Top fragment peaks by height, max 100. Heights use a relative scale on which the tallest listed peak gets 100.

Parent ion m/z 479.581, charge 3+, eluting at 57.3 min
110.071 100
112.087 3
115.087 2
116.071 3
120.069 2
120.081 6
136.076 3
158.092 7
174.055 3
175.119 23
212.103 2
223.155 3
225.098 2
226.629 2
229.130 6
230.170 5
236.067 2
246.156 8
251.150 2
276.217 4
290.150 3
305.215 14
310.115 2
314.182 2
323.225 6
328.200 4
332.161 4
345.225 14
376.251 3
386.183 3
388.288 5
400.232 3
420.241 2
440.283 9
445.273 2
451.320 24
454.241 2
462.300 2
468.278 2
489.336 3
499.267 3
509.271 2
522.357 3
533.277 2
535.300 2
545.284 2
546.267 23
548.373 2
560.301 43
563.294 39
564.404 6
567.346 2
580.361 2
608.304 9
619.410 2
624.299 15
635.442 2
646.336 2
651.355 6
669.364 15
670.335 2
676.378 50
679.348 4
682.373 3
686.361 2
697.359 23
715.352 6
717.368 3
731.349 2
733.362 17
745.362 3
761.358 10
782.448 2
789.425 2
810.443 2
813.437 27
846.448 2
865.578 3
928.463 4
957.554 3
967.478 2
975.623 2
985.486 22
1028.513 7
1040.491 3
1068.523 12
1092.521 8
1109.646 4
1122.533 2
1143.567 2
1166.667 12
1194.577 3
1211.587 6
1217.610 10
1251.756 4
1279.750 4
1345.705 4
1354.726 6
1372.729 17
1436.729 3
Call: [+304.2071]-M[+15.9949]GDHLW[+31.9898]VAR
P(correct): 90%
Modified residues: a TMTpro tag on the N-terminus, oxidation on M1 and dioxidation on W6; Elemental formula: C56[13C]7H98N16[15N]2O18S; Explained intensity: 62%; Cleavages seen: 8 of 8; Protein: Glutamine synthetase (Glul, P09606); Protein's organism: Rattus norvegicus; Precursor neutral mass: 1435.721 Da
Peak labels:
110.071 imm H
112.087 imm R-NH3
158.092 y(1)-NH3
175.119 y(1)
223.155 HL-CO internal
229.130 y(2)-NH3
246.156 y(2)
251.150 HL internal
305.215 tag ion
310.115 GDH internal
328.200 y(3)-NH3
332.161 LW[+31.9898] internal
345.225 y(3)
445.273 b(2)-CH4SO
509.271 b(2)
545.284 y(4)-H2O
546.267 y(4)-NH3
560.301 b(3)-CH4SO
563.294 y(4)
624.299 b(3)
676.378 y(5)
697.359 b(4)-CH4SO
733.362 a(4)
761.358 b(4)
810.443 b(5)-CH4SO
813.437 y(6)
928.463 y(7)
967.478 y(8)-H2O
985.486 y(8)
1028.513 b(6)-CH4SO
1436.729 precursor

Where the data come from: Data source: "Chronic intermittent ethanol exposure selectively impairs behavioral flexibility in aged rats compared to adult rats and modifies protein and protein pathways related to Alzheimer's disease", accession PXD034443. The sample comes from Rattus norvegicus. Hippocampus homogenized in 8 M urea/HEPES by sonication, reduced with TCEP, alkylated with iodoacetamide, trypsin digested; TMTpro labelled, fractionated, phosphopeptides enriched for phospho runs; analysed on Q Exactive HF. Proteins were subjected to digestion with trypsin. The experiment used Q Exactive HF as its mass spectrometer.